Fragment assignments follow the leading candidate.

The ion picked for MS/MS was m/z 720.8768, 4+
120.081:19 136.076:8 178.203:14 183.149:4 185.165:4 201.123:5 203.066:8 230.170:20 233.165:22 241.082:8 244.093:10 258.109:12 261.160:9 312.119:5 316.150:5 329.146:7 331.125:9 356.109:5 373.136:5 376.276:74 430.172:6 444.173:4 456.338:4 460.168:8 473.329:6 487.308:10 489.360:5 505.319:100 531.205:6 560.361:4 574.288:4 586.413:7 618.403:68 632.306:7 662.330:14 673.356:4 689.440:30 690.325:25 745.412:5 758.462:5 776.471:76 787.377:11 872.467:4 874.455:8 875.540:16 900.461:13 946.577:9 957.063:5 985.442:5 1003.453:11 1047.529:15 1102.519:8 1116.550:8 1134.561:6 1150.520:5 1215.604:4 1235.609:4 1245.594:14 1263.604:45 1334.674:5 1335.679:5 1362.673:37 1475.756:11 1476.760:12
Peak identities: y1+ = 376.28 | y2+ = 505.32 | y3+ = 618.40 | y4+ = 689.44 | y5+ = 776.47 | y6+ = 875.54 | y7+ = 946.58 | b2+ = 261.16 | b5+ = 690.33 | b6+ = 787.38 | b7+ = 900.46 | b8+ = 1047.53 | b9+ = 1134.56 | b10+ = 1263.60 | b10++ = 632.31 | b11+ = 1362.67 | b12+ = 1475.76 | y2-H2O+ = 487.31 | y5-H2O+ = 758.46 | b9-H2O+ = 1116.55 | b10-H2O+ = 1245.59 | a2+ = 233.17 | a5+ = 662.33 | a7+ = 872.47 | a10+ = 1235.61 | a11+ = 1334.67 | int IS = 201.12 | int SD = 203.07 | int DQ = 244.09 | int QE = 258.11 | int SEV = 316.15 | int QEA = 329.15 | int SDQ = 331.13 | int DQE = 373.14 | int YEH = 430.17 | int DQEA = 444.17 | int SDQE = 460.17 | int PIFSE = 574.29 | int PIFSEV = 673.36 | Imm-F = 120.08 | Imm-Y = 136.08 | cleaved tag = 230.17 | a11+ isotope = 1335.68 | b12+ isotope = 1476.76
Sequence: LFYEHPIFSEVISDQEAVSALEK(+229.16) - near certain
Formula: C130[13C]4H203N28[15N]O41 | Theoretical neutral mass: 2879.4796 Da | Mass error: -0.5 ppm | Matched intensity: 86% | Cleavages seen: 16 of 22 | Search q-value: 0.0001 | Precursor neutral mass: 2879.478 Da

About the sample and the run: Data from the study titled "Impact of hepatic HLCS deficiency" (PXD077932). Species: Mus musculus. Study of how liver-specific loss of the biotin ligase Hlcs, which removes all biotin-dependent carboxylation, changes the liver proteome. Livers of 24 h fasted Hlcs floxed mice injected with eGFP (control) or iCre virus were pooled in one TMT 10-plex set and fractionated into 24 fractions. Experimental condition: run type: fraction series; material: liver; genotype: Hlcs floxed; time: 24 h fasted; tmt mix: eGFP-injected control and iCre-injected Hlcs liver knockout; fraction: 1. Protein cleavage by trypsin. Instrument and fragmentation method: Orbitrap Fusion Lumos, HCD.